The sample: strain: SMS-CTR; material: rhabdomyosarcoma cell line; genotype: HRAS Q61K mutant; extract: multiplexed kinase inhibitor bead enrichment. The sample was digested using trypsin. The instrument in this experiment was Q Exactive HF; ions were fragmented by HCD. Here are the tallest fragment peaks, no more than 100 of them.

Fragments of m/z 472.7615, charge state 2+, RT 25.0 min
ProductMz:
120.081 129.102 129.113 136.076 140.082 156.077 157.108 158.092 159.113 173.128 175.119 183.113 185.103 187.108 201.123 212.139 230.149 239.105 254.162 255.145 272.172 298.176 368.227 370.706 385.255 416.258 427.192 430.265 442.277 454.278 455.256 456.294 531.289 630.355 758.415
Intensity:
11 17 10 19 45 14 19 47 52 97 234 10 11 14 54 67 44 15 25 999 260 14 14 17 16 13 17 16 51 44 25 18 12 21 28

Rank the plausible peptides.
1. SVQVDQLR - 99%

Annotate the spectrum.
175.12 = y1, 159.11 = a2, 158.09 = y1-NH3, 758.42 = y6, 630.36 = y5, 157.11 = y1-H2O, 370.71 = y6-H2O++, 187.11 = b2, 416.26 = y3, 531.29 = y4, 129.11 = imm(R)